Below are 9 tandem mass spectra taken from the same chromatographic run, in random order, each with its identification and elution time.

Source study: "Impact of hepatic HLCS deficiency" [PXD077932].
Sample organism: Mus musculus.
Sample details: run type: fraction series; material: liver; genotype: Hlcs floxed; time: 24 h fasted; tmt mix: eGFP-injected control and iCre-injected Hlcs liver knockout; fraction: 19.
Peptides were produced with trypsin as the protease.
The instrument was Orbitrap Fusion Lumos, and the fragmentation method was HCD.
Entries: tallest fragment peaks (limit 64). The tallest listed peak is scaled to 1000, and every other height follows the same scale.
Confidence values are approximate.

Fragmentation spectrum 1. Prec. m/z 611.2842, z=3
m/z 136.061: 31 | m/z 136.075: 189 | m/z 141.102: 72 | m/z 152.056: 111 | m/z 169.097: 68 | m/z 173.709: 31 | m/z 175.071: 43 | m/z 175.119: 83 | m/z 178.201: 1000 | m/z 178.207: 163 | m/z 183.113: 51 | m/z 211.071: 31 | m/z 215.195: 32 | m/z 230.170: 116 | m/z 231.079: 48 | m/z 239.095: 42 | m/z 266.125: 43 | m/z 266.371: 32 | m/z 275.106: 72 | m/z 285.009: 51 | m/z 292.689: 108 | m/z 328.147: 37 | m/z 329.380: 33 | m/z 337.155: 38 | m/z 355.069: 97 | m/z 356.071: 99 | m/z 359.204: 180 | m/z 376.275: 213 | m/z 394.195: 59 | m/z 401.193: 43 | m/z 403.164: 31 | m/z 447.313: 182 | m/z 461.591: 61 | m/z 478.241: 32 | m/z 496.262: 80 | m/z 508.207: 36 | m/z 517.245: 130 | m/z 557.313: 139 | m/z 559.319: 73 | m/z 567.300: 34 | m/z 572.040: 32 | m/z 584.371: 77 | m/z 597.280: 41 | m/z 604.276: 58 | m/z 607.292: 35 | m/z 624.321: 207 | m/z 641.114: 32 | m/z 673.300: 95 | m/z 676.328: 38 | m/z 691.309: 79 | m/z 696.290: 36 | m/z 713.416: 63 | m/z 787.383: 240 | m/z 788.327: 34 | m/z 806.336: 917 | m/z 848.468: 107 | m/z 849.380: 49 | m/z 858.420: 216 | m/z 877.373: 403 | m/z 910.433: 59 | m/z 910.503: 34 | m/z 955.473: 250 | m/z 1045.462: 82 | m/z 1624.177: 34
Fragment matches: 136.075 = imm Y, 141.102 = internal-AP-CO, 169.097 = internal-AP, 175.071 = internal-SS, 175.119 = y1, 230.170 = tag ion, 266.125 = internal-GAH, 359.204 = y3, 394.195 = y7 2+, 478.241 = y9 2+, 496.262 = y4, 517.245 = b3, 567.300 = y5, 597.280 = internal-PAYGAH, 604.276 = b4, 607.292 = y6-NH3, 624.321 = y6, 673.300 = b5-H2O, 691.309 = b5, 787.383 = y7, 788.327 = b6-H2O, 806.336 = b6, 849.380 = a7, 858.420 = y8, 877.373 = b7, 955.473 = y9, 1045.462 = b9
Peptide call: [TMT6plex]-N[Deamidated]GDSSDAPAYGAHPSR
Chance of being right: 0.95
tR = 22.4 min

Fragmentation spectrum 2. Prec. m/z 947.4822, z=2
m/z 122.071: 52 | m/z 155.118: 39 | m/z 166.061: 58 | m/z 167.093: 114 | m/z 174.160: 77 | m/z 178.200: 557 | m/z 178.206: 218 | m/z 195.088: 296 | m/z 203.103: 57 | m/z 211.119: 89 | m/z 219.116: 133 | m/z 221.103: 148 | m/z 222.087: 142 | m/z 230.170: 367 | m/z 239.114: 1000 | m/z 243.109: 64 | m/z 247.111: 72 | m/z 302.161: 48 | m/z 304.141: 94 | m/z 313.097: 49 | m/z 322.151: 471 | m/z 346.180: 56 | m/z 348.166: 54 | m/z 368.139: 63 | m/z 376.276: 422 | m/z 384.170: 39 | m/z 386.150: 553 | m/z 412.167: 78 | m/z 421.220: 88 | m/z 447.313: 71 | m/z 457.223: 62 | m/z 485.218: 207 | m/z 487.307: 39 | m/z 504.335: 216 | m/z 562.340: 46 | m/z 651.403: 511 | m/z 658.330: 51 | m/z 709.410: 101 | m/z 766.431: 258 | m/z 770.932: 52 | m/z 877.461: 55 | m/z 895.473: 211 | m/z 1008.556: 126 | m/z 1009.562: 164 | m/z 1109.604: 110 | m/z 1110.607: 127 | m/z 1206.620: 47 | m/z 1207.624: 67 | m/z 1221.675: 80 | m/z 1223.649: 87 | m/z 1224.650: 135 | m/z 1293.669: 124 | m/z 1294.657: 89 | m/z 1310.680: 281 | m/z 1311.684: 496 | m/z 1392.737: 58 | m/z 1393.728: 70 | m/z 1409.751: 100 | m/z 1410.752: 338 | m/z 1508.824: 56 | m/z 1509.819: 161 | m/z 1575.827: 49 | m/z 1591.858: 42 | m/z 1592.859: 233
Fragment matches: 211.119 = a2, 219.116 = internal-M[Oxidation]V-CO, 221.103 = b2-H2O, 230.170 = tag ion, 239.114 = b2, 247.111 = internal-M[Oxidation]V, 322.151 = b3-CH4SO, 346.180 = internal-M[Oxidation]VV, 368.139 = b3-H2O, 376.276 = y1, 384.170 = internal-HM[Oxidation]V, 386.150 = b3, 421.220 = b4-CH4SO, 457.223 = a4, 485.218 = b4, 487.307 = y2-NH3, 504.335 = y2, 651.403 = y3, 766.431 = y4, 877.461 = y5-H2O, 895.473 = y5, 1008.556 = y6, 1109.604 = y7, 1110.607 = y7 isotope, 1206.620 = y8-NH3, 1207.624 = y8-NH3 isotope, 1223.649 = y8, 1310.680 = y9, 1409.751 = y10, 1508.824 = y11, 1591.858 = y12-CH4SO
Peptide call: THM[Oxidation]VVSNTLEDFQK[TMT6plex]
Chance of being right: 0.99
tR = 50.2 min

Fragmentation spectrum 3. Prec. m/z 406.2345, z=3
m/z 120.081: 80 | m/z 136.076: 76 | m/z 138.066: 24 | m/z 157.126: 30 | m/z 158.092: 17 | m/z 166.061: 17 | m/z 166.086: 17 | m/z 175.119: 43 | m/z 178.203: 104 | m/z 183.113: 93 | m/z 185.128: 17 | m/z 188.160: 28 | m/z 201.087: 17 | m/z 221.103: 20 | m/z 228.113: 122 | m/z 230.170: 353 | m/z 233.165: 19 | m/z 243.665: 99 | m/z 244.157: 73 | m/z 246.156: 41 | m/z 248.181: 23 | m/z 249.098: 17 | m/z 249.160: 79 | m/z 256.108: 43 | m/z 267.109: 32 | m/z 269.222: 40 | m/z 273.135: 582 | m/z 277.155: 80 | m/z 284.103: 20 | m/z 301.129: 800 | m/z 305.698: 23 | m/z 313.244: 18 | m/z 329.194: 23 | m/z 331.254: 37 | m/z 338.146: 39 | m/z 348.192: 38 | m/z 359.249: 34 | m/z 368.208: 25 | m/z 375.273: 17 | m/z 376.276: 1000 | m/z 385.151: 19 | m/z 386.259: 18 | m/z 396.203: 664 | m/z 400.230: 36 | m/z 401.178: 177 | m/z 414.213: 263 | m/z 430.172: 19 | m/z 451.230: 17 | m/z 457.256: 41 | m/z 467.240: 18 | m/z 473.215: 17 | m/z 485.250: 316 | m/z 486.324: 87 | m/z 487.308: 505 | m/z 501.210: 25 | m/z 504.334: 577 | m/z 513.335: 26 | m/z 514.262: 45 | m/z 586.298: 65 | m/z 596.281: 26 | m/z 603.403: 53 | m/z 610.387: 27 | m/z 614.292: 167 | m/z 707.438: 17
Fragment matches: 136.076 = imm Y, 185.128 = internal-LA, 201.087 = internal-AE, 230.170 = tag ion, 244.157 = y2-NH3 2+, 249.160 = internal-YL-CO, 273.135 = a2, 277.155 = internal-YL, 301.129 = b2, 348.192 = internal-YLA, 359.249 = y1-NH3, 376.276 = y1, 396.203 = b3-H2O, 400.230 = parent-H2O 3+, 414.213 = b3, 457.256 = a4, 467.240 = b4-H2O, 485.250 = b4, 486.324 = y2-H2O, 487.308 = y2-NH3, 504.334 = y2, 586.298 = a5, 596.281 = b5-H2O, 603.403 = y3, 614.292 = b5
Peptide call: HYLAEVQK[TMT6plex]
Chance of being right: 0.99
tR = 32.8 min

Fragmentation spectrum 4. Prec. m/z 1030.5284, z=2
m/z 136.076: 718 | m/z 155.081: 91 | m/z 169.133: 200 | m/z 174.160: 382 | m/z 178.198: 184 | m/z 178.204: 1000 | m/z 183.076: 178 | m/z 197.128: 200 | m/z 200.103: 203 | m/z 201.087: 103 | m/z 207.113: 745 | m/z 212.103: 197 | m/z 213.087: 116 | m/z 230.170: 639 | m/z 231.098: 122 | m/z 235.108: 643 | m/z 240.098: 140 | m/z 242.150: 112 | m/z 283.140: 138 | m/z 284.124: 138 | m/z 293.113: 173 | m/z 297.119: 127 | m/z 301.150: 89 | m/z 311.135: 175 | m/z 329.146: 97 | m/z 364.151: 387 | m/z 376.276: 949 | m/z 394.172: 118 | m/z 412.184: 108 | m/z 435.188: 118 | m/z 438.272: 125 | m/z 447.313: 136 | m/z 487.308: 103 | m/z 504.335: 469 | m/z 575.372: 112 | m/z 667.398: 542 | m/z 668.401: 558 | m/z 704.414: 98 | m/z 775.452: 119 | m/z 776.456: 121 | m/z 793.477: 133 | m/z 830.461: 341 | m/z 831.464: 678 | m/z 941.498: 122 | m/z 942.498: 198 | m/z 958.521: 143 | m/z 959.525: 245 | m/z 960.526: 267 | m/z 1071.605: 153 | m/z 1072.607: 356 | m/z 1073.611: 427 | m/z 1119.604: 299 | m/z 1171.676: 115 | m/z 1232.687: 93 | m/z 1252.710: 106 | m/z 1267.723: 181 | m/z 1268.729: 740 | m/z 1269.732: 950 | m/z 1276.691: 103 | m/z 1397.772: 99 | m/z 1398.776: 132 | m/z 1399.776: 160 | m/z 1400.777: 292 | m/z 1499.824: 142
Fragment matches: 136.076 = imm Y, 207.113 = a2, 230.170 = tag ion, 235.108 = b2, 283.140 = internal-AQT-H2O, 301.150 = internal-AQT, 311.135 = internal-EAQ-H2O, 329.146 = internal-EAQ, 364.151 = b3, 376.276 = y1, 435.188 = b4, 438.272 = internal-PVLQ, 487.308 = y2-NH3, 504.335 = y2, 667.398 = y3, 830.461 = y4, 941.498 = y5-NH3, 958.521 = y5, 1071.605 = y6, 1267.723 = y8
Peptide call: AYEAQTEPVLQYYQK[TMT6plex]
Chance of being right: 0.99
tR = 56.5 min

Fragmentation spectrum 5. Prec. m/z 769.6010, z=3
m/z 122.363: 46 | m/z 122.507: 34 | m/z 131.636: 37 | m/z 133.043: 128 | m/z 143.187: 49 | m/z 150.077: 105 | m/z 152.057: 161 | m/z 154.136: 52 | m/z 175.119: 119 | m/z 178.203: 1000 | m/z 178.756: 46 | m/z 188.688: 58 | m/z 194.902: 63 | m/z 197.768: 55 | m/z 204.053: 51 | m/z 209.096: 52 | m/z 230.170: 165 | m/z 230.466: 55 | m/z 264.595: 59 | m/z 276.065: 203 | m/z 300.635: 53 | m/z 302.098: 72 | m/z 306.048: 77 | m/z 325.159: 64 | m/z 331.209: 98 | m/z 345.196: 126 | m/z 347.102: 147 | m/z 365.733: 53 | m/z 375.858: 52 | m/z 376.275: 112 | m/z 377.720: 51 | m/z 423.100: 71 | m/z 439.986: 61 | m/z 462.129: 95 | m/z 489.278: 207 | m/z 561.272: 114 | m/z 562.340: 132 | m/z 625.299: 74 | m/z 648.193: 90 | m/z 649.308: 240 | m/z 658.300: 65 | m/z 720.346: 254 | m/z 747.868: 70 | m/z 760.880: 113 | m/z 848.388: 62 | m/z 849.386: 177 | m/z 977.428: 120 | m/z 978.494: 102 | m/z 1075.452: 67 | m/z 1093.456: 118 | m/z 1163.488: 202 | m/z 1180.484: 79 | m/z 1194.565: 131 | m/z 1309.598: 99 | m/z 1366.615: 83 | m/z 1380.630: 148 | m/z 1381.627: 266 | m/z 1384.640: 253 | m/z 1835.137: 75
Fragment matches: 133.043 = a1, 175.119 = y1, 276.065 = b2, 302.098 = internal-DAD, 325.159 = y6 2+, 331.209 = y3, 347.102 = b3, 423.100 = internal-DC[Carbamidomethyl]M[Oxidation], 462.129 = b4, 489.278 = y5, 648.193 = b6, 649.308 = y6, 720.346 = y7, 849.386 = y8, 1075.452 = y10-H2O, 1093.456 = y10, 1180.484 = y11
Peptide call: C[Carbamidomethyl]DADADC[Carbamidomethyl]M[Oxidation]DGSDEEAC[Carbamidomethyl]GTGVR
Chance of being right: 0.99
tR = 22.6 min

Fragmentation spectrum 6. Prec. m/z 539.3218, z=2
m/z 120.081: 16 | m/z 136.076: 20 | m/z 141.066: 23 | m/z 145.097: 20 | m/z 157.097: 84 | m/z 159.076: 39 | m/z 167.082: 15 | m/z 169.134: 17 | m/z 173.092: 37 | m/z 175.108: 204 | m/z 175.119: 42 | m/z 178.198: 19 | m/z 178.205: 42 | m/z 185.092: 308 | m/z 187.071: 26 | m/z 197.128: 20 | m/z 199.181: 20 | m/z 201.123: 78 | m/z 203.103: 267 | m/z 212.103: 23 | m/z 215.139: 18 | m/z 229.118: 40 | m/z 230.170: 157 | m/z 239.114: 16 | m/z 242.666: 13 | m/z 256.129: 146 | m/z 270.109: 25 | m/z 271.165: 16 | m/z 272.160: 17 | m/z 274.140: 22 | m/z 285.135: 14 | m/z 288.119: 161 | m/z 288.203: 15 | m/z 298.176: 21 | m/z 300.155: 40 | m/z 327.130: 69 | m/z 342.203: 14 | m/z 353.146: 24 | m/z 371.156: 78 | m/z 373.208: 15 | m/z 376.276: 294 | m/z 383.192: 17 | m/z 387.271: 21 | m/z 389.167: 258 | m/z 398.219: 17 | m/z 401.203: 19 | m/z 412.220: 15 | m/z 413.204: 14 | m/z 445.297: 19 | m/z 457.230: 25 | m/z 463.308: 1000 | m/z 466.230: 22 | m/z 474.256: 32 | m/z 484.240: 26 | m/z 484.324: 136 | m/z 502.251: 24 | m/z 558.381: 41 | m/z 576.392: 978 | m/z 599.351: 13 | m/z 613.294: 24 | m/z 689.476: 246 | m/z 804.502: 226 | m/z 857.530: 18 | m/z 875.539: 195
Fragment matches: 145.097 = internal-TA-CO, 159.076 = internal-AD-CO, 173.092 = internal-TA, 175.108 = a2, 185.092 = b2-H2O, 187.071 = internal-AD, 201.123 = internal-LS, 203.103 = b2, 229.118 = internal-DI, 230.170 = tag ion, 256.129 = b3-H2O, 270.109 = internal-TAD-H2O, 274.140 = b3, 288.119 = internal-TAD, 300.155 = internal-ADI, 342.203 = internal-DIL, 371.156 = b4-H2O, 376.276 = y1, 389.167 = b4, 401.203 = internal-TADI, 445.297 = y2-H2O, 463.308 = y2, 474.256 = a5, 484.240 = b5-H2O, 502.251 = b5, 558.381 = y3-H2O, 576.392 = y3, 689.476 = y4, 804.502 = y5, 857.530 = y6-H2O, 875.539 = y6
Peptide call: TTADILSK[TMT6plex]
Chance of being right: 0.99
tR = 42.1 min

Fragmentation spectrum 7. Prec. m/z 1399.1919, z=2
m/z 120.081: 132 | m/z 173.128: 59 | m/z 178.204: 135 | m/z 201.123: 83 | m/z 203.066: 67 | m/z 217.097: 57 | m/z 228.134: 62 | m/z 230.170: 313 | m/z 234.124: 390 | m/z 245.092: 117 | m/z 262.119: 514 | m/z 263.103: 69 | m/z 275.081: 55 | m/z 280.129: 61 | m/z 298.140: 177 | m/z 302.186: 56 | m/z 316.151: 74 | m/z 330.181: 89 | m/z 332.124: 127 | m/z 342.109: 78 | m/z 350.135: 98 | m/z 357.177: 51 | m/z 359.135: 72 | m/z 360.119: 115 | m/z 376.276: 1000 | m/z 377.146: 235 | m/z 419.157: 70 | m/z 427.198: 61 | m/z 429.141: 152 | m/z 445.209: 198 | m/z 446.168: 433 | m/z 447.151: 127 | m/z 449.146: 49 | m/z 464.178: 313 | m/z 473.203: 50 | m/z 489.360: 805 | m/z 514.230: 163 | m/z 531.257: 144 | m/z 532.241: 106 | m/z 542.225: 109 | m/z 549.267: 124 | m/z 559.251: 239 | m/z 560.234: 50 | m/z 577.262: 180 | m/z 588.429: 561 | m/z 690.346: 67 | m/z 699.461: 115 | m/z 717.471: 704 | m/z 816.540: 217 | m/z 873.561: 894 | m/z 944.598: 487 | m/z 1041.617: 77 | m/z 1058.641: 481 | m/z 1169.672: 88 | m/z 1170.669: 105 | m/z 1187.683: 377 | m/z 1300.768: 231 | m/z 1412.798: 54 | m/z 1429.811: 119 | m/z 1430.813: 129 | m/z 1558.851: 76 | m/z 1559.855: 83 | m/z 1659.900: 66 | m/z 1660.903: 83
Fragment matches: 120.081 = imm F, 173.128 = internal-SL-CO, 201.123 = internal-SL, 203.066 = internal-DS, 228.134 = internal-AGV, 230.170 = tag ion, 234.124 = a2, 245.092 = b2-NH3, 262.119 = b2, 263.103 = internal-FD, 275.081 = internal-NC[Carbamidomethyl], 298.140 = internal-DSL-H2O, 316.151 = internal-DSL, 332.124 = internal-FDS-H2O, 350.135 = internal-FDS, 357.177 = internal-LEN, 359.135 = b3-H2O, 360.119 = b3-NH3, 376.276 = y1, 377.146 = b3, 446.168 = b4-H2O, 447.151 = b4-NH3, 449.146 = internal-SSNC[Carbamidomethyl], 464.178 = b4, 489.360 = y2, 549.267 = a5, 559.251 = b5-H2O, 560.234 = b5-NH3, 577.262 = b5, 588.429 = y3, 690.346 = b6, 699.461 = y4-H2O, 717.471 = y4, 816.540 = y5, 873.561 = y6, 944.598 = y7, 1041.617 = y8-NH3, 1058.641 = y8, 1169.672 = y9-H2O, 1170.669 = y9-H2O isotope, 1187.683 = y9, 1300.768 = y10, 1429.811 = y11, 1430.813 = y11 isotope, 1558.851 = y12, 1559.855 = y12 isotope, 1659.900 = y13, 1660.903 = y13 isotope
Peptide call: NFDSLISSNC[Carbamidomethyl]TEELENAGVEVLK[TMT6plex]
Chance of being right: 0.99
tR = 70.8 min

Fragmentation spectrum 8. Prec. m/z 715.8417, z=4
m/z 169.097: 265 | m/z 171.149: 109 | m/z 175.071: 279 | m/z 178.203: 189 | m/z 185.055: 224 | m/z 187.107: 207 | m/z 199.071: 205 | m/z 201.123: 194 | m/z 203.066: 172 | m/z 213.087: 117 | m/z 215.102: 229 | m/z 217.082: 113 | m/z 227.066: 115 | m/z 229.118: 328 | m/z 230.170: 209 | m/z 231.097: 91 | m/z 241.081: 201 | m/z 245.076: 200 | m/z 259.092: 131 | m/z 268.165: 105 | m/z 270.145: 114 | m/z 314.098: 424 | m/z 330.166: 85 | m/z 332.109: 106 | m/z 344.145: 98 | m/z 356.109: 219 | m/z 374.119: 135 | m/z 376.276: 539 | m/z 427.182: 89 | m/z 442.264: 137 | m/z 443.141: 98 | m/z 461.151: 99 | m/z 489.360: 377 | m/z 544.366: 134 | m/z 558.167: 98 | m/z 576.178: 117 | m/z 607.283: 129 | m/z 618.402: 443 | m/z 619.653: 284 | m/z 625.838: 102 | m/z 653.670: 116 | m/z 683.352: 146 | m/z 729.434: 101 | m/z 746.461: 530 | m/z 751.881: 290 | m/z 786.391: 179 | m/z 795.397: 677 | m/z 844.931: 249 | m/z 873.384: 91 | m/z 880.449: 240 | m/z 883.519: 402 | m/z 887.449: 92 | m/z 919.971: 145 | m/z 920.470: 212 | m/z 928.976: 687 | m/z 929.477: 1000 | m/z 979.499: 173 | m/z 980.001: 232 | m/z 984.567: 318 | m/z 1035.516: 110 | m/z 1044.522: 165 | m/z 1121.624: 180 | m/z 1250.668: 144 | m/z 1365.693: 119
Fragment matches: 169.097 = internal-PA, 175.071 = a2, 185.055 = b2-H2O, 187.107 = internal-VS, 199.071 = internal-SE-H2O, 201.123 = internal-VE-CO, 203.066 = b2, 213.087 = internal-ET-H2O, 215.102 = internal-DV, 217.082 = internal-SE, 227.066 = internal-ED-H2O, 229.118 = internal-VE, 230.170 = tag ion, 231.097 = internal-ET, 241.081 = internal-EE-H2O, 245.076 = internal-ED, 259.092 = internal-EE, 268.165 = internal-PAV, 270.145 = internal-TPA, 314.098 = b3-H2O, 330.166 = internal-VET, 332.109 = b3, 344.145 = internal-EDV, 356.109 = internal-EED-H2O, 374.119 = internal-EED, 376.276 = y1, 442.264 = y5 2+, 443.141 = b4-H2O, 461.151 = b4, 489.360 = y2, 558.167 = b5-H2O, 576.178 = b5, 607.283 = internal-PAVSHD, 618.402 = y3, 619.653 = y14 3+, 625.838 = y8 2+, 683.352 = y9 2+, 729.434 = y4-NH3, 746.461 = y4, 751.881 = y10 2+, 786.391 = y11-H2O 2+, 795.397 = y11 2+, 844.931 = y12 2+, 880.449 = y13 2+, 883.519 = y5, 919.971 = y14-H2O 2+, 920.470 = y14-NH3 2+, 928.976 = y14 2+, 929.477 = y14 2+ isotope, 979.499 = y15 2+, 980.001 = y15 2+ isotope, 984.567 = y6, 1035.516 = y16-NH3 2+, 1121.624 = y7, 1250.668 = y8, 1365.693 = y9
Peptide call: DSEEDVVETPAVSHDEHTHQEIK[TMT6plex]
Chance of being right: 0.99
tR = 36.5 min

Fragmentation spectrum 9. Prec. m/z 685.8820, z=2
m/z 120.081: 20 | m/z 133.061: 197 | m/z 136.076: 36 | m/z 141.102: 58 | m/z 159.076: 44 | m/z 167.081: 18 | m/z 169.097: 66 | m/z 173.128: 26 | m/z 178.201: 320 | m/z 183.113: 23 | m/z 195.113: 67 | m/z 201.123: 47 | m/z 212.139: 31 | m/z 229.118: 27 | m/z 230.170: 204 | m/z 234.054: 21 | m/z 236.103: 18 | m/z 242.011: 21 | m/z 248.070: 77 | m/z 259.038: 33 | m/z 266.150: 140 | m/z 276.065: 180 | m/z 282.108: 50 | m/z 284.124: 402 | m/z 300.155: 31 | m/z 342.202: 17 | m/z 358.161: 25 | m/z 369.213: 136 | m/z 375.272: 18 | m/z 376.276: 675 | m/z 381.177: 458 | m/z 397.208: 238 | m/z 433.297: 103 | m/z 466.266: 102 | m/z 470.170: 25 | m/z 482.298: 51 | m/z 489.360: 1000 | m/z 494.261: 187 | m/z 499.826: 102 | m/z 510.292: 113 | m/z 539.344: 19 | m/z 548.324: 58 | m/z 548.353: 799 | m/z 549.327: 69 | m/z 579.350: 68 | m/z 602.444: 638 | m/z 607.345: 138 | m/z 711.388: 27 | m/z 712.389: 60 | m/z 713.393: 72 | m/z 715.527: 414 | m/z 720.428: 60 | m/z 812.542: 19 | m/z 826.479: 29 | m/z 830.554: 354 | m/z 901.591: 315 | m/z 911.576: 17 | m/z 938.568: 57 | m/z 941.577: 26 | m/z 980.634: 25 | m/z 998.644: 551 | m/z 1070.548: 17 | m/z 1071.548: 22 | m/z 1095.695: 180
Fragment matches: 141.102 = internal-PA-CO, 169.097 = internal-PA, 195.113 = internal-PP, 201.123 = internal-DL-CO, 229.118 = internal-DL, 230.170 = tag ion, 248.070 = a2, 266.150 = internal-PPA, 276.065 = b2, 284.124 = internal-PAD, 300.155 = internal-ADL, 342.202 = internal-DLI, 376.276 = y1, 381.177 = internal-PPAD, 397.208 = internal-PADL, 470.170 = b4, 489.360 = y2, 494.261 = internal-PPADL, 499.826 = y7 2+, 510.292 = internal-PADLI, 539.344 = y8-H2O 2+, 548.353 = y8 2+, 602.444 = y3, 607.345 = internal-PPADLI, 715.527 = y4, 812.542 = y5-H2O, 830.554 = y5, 901.591 = y6, 980.634 = y7-H2O, 998.644 = y7, 1095.695 = y8
Peptide call: DC[Carbamidomethyl]PPADLIIK[TMT6plex]
Chance of being right: 0.99
tR = 59.1 min